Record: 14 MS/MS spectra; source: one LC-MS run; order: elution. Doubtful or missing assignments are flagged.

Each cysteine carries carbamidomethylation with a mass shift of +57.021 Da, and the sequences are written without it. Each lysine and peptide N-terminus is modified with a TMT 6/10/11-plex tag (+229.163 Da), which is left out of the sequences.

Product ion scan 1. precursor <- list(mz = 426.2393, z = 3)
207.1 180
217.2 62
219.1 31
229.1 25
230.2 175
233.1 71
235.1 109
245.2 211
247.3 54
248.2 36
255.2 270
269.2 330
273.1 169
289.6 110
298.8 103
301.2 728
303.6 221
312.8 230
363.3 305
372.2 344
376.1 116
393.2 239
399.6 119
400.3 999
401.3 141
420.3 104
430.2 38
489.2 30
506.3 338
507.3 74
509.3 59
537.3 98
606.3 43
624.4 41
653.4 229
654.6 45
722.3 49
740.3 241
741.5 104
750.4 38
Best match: AVHSFLMSR (confidence 99%)
Identified fragments:
400.3 → b2
301.2 → b1
372.2 → a2
506.3 → y4
269.2 → b3++
740.3 → y6
393.2 → y3
312.8 → b4++
653.4 → y5
273.1 → a1
401.3 → b2 isotope
376.1 → y3-NH3
420.3 → precursor-H2O+++
741.5 → y6 isotope
537.3 → b3
507.3 → y4 isotope
509.3 → a3
654.6 → y5 isotope
606.3 → b4-H2O
624.4 → b4
430.2 → y7-H2O++

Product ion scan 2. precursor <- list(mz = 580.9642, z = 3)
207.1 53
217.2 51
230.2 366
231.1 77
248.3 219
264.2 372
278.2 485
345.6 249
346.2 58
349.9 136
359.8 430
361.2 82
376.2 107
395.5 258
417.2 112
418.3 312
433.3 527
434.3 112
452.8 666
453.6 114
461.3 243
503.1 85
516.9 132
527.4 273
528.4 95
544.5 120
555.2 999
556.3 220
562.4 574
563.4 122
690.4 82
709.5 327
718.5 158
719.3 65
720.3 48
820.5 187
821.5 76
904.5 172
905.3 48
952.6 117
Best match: MGHYADQFEGK (confidence 99%)
Identified fragments:
555.2 → b3
452.8 → b6++
562.4 → y3
433.3 → y2
278.2 → b3++
359.8 → b4++
709.5 → y4
418.3 → b2
527.4 → a3
395.5 → b5++
461.3 → y10+++
556.3 → b3 isotope
820.5 → y5-NH3
904.5 → b6
718.5 → b4
516.9 → b7++
563.4 → y3 isotope
544.5 → y3-H2O
952.6 → y6
434.3 → y2 isotope
376.2 → y1
690.4 → a4
361.2 → b1
821.5 → y5-NH3 isotope
719.3 → b4 isotope
346.2 → y4-H2O++
217.2 → y2++

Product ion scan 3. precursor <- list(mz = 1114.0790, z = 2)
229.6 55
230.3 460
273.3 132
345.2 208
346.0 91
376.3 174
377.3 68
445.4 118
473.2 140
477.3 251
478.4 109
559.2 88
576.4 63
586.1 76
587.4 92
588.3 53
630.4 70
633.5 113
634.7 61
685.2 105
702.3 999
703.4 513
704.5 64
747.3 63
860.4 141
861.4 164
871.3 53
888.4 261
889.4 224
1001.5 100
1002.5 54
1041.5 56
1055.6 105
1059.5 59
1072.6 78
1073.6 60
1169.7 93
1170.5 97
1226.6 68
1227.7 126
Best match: DQNDWIGPPNNNGVTK (confidence 99%)
Identified fragments:
702.3 → b4
703.4 → b4 isotope
888.4 → b5
477.3 → y2
345.2 → b1
376.3 → y1
861.4 → y6
860.4 → a5
473.2 → b2
445.4 → a2
633.5 → y4
478.4 → y2 isotope
1055.6 → y8-NH3
685.2 → b4-NH3
1001.5 → b6
1169.7 → y9
587.4 → b3
559.2 → a3
1072.6 → y8
1226.6 → y10
576.4 → y3
747.3 → y5
1073.6 → y8 isotope
1041.5 → b7-NH3
1002.5 → b6 isotope
871.3 → b5-NH3

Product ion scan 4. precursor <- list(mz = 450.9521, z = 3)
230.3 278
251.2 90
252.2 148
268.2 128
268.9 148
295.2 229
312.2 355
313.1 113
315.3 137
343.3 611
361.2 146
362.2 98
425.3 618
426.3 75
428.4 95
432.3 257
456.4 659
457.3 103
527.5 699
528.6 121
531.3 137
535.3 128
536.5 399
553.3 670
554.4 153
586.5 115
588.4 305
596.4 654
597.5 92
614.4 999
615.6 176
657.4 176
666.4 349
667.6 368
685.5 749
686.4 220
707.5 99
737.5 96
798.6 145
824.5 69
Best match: LLASALQIHR (confidence 99%)
Identified fragments:
614.4 → b4
685.5 → b5
527.5 → b3
553.3 → y4
456.4 → b2
596.4 → b4-H2O
425.3 → y3
343.3 → b5++ or b1
312.2 → y2
666.4 → y5
295.2 → y2-NH3
686.4 → b5 isotope
554.4 → y4 isotope
798.6 → b6
315.3 → a1
535.3 → y4-H2O
528.6 → b3 isotope
586.5 → a4
457.3 → b2 isotope
737.5 → y6
428.4 → a2
597.5 → b4-H2O isotope
426.3 → y3 isotope
824.5 → y7

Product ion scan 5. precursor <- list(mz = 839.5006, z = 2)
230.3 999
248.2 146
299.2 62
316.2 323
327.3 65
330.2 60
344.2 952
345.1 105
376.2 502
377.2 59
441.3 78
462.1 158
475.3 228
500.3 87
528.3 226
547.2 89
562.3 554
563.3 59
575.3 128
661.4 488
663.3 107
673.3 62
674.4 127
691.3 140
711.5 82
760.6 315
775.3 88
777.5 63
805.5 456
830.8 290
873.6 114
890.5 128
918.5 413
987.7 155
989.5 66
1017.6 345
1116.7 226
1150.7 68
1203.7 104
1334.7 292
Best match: NPSYNLVVSVK (confidence 99%)
Identified fragments:
344.2 → b1
562.3 → y3
376.2 → y1
661.4 → y4
805.5 → b5
918.5 → b6
1017.6 → b7
316.2 → a1
760.6 → y5
1334.7 → y10
830.8 → precursor-H2O++
475.3 → y2
528.3 → b3
1116.7 → b8
987.7 → y7
691.3 → b4
890.5 → a6
674.4 → b4-NH3
873.6 → y6
663.3 → a4
1203.7 → b9
500.3 → a3
441.3 → b2
1150.7 → y8
989.5 → a7
777.5 → a5
673.3 → b4-H2O
377.2 → y1 isotope
563.3 → y3 isotope

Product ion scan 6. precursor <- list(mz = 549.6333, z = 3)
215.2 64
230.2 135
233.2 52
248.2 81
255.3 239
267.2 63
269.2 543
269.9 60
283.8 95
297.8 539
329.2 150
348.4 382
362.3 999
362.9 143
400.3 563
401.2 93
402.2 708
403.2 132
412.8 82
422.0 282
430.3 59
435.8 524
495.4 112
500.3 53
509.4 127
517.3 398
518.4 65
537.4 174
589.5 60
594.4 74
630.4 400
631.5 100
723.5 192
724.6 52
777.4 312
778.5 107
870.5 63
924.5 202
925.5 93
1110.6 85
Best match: VAHGEFFIDGLGR (confidence 99%)
Identified fragments:
362.3 → b5++
402.2 → y4
400.3 → b2
269.2 → b3++
297.8 → b4++
435.8 → b6++
630.4 → y6
517.3 → y5
777.4 → y7
924.5 → y8
723.5 → b5
537.4 → b3
329.2 → b1
403.2 → y4 isotope
509.4 → b7++ or a3
778.5 → y7 isotope
631.5 → y6 isotope
401.2 → b2 isotope
925.5 → y8 isotope
1110.6 → y10
594.4 → b4
215.2 → y2-NH3
870.5 → b6
724.6 → b5 isotope

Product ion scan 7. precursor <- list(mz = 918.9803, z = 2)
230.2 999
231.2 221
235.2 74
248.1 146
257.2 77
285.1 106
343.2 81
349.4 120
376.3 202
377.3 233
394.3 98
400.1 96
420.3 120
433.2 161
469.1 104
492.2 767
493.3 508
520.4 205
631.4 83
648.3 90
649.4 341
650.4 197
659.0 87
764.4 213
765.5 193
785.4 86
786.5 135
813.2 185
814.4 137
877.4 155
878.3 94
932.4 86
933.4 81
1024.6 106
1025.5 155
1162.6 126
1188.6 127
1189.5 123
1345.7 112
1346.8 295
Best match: FDPSHFLDESGK (confidence 99%)
Identified fragments:
492.2 → b2
649.4 → y4
377.3 → b1
764.4 → y5
520.4 → y3
376.3 → y1
433.2 → y2
877.4 → y6
1188.6 → b8
349.4 → a1
1345.7 → y10
1024.6 → y7
878.3 → y6 isotope
648.3 → a4
932.4 → a6
785.4 → a5
631.4 → y4-H2O

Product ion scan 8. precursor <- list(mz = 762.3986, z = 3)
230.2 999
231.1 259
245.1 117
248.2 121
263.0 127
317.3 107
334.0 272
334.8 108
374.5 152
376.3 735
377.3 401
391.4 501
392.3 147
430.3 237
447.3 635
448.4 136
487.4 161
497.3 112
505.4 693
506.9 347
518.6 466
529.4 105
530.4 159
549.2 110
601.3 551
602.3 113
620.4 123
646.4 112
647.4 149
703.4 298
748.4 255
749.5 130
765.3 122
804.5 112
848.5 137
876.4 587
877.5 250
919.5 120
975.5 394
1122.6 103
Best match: SIGNFQVFDEDTGQAAK (confidence 99%)
Identified fragments:
376.3 → y1
447.3 → y2
876.4 → b6
601.3 → b4
975.5 → b7
703.4 → y5
748.4 → b5
877.5 → b6 isotope
430.3 → b2
487.4 → b3
848.5 → a6
448.4 → y2 isotope
749.5 → b5 isotope
919.5 → y7
602.3 → b4 isotope
804.5 → y6
646.4 → y4
317.3 → b1
1122.6 → b8

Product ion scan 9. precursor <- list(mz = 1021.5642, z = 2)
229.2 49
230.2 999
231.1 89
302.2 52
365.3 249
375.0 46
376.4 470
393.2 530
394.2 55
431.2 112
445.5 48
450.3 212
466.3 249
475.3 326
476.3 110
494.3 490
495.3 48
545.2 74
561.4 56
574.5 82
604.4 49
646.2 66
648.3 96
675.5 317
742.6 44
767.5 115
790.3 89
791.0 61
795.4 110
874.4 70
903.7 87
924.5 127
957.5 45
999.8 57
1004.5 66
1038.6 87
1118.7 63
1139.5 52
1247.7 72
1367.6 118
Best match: YTPGFENTLDTVVK (confidence 99%)
Identified fragments:
393.2 → b1
494.3 → b2
376.4 → y1
475.3 → y2
675.5 → y4
466.3 → a2
365.3 → a1
924.5 → b6
1367.6 → b10
767.5 → a5
795.4 → b5
648.3 → b4
790.3 → y5
1038.6 → b7
903.7 → y6
574.5 → y3
1247.7 → y9
1004.5 → y7
1118.7 → y8
394.2 → b1 isotope
1139.5 → b8
495.3 → b2 isotope

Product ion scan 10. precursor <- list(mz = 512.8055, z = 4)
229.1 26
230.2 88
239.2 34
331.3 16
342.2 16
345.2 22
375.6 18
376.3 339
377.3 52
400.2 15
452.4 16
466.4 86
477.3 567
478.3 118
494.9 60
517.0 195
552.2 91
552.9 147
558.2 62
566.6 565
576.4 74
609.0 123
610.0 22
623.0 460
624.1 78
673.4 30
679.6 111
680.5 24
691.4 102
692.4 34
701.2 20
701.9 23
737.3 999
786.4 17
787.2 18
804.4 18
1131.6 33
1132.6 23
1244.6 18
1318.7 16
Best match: TSDRLETVILDVTK (confidence 99%)
Identified fragments:
737.3 → b11++
477.3 → y2
566.6 → b8++
623.0 → b9++
376.3 → y1
517.0 → b7++
478.3 → y2 isotope
679.6 → b10++
691.4 → y4
230.2 → y2-H2O++
466.4 → b6++
576.4 → y3
377.3 → y1 isotope
239.2 → y2++
692.4 → y4 isotope
1131.6 → b8
673.4 → y4-H2O
1132.6 → b8 isotope
345.2 → b4++
1244.6 → b9
331.3 → b1

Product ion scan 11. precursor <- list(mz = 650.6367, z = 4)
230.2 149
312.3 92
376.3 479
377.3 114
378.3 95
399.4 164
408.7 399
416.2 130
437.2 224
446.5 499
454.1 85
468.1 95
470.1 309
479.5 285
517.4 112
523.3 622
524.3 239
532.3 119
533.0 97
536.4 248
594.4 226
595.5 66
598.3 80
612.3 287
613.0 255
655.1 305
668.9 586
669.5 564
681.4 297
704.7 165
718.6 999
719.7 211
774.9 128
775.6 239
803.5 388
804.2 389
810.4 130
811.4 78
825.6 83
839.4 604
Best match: KIPHECLVIGALESAFK (confidence 99%)
Identified fragments:
718.6 → b8++
523.3 → y2
839.4 → b11++
668.9 → b7++
376.3 → y1
803.5 → b10++
681.4 → y4
612.3 → b6++
479.5 → b8+++
524.3 → y2 isotope
594.4 → y3
399.4 → b3++
810.4 → y5
774.9 → b9++
532.3 → b5++
377.3 → y1 isotope
517.4 → y8-H2O++ or b9+++
468.1 → b4++
811.4 → y5 isotope
595.5 → y3 isotope

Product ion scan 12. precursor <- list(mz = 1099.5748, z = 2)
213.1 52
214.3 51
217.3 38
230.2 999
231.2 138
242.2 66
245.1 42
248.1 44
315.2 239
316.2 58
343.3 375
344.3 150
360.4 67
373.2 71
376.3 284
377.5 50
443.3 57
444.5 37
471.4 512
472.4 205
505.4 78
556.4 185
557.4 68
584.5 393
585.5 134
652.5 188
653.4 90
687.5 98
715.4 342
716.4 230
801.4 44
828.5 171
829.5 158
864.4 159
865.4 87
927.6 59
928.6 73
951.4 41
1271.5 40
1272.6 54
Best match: IQLMIVCCSPDFEK (confidence 99%)
Identified fragments:
471.4 → b2
584.5 → b3
343.3 → b1
715.4 → b4
376.3 → y1
315.2 → a1
472.4 → b2 isotope
652.5 → y3
556.4 → a3 or y7++
828.5 → b5
864.4 → y5
585.5 → b3 isotope
687.5 → a4
653.4 → y3 isotope
865.4 → y5 isotope
505.4 → y2
928.6 → y13++
927.6 → b6
443.3 → a2
377.5 → y1 isotope
951.4 → y6
1271.5 → y8

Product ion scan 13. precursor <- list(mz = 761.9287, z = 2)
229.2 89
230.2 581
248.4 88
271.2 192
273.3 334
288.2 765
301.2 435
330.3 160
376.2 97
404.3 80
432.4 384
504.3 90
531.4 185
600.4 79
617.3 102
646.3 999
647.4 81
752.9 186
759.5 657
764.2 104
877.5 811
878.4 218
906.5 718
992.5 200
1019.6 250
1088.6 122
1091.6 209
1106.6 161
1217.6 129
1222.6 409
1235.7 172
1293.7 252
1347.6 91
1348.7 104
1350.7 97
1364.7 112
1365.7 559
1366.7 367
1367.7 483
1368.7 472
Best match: AMVDLFLSELR (confidence 99%)
Identified fragments:
646.3 → b4
877.5 → y7
288.2 → y2
906.5 → b6
759.5 → b5
301.2 → b1
1222.6 → y10
432.4 → b2
273.3 → a1
1019.6 → b7
878.4 → y7 isotope
1091.6 → y9
992.5 → y8
271.2 → y2-NH3
752.9 → precursor-H2O++
531.4 → b3
1235.7 → b9
1106.6 → b8
1217.6 → b9-H2O
1088.6 → b8-H2O
1348.7 → b10
617.3 → y5
504.3 → y4
647.4 → b4 isotope
404.3 → a2
600.4 → y5-NH3

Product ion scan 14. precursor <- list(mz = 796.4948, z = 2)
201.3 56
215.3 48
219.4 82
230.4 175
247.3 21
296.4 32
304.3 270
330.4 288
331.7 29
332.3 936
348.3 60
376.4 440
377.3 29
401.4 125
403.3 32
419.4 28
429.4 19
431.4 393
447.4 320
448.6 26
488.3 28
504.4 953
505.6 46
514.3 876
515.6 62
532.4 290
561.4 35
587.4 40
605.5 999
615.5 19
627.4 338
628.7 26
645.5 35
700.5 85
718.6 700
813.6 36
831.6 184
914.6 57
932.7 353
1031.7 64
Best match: IFTLPSVTAGK (confidence 50%) or KESEQRK (confidence 10%) or another sequence or form (confidence 40%)
Identified fragments, taking the likeliest candidate:
605.5 → y4
504.4 → y3
376.4 → y1
505.6 → y3 isotope
587.4 → y4-H2O
377.3 → y1 isotope

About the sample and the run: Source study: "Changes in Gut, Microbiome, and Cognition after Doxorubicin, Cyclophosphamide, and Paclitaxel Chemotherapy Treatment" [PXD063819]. The specimen is from Mus musculus. The protease here was trypsin. Mass spectrometer: Orbitrap Eclipse. Fragment tolerance: 0.5 m/z.